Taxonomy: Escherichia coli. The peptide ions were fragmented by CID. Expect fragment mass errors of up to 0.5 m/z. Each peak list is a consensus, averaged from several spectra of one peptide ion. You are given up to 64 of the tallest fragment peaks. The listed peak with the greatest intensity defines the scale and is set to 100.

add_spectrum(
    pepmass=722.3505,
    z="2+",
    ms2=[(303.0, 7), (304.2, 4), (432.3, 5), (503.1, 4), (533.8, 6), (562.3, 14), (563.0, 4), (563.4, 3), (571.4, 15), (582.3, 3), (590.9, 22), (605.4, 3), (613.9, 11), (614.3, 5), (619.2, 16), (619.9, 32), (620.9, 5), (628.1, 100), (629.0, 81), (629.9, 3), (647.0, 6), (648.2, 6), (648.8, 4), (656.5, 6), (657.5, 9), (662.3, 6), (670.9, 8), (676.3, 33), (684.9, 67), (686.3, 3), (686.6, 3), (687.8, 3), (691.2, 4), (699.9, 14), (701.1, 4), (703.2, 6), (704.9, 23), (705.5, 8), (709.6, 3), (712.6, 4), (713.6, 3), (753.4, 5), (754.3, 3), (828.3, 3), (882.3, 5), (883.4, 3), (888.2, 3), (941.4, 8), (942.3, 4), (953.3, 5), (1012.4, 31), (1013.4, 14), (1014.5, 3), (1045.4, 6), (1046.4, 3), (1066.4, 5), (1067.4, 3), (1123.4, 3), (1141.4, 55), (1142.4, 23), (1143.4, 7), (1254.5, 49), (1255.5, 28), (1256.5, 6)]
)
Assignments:
* 303.0 = y3
* 503.1 = y5
* 753.4 = y7
* 882.3 = y8
* 1045.4 = y9
* 1255.5 = y11
* 562.3 = b5
* 691.2 = b6
* 828.3 = b7
* 941.4 = b8
* 1012.4 = b9
* 1141.4 = b10
* 1254.5 = b11
* 1123.4 = b10-18
* 619.2 = y11-18^2 or b11-18^2
* 628.1 = y11^2 or b11^2
* 684.9 = b12^2 or y12-18^2
* 754.3 = y7 M+1
* 883.4 = y8 M+1
* 942.3 = b8 M+1
* 1013.4 = b9 M+1
* 1046.4 = y9 M+1
* 1142.4 = b10 M+1
* 1256.5 = y11 M+1
Peptide matches:
1. GMPLYEHIAELNG [99%]
Modifications: none
Molecular formula: C64H98N16O20S
Theoretical neutral mass: 1442.6864 Da
Intensity explained: 55%
Source protein: Enolase (eno, P0A6P9)
Stretches of unproven order: G1-M2, P3-L4, N12-G13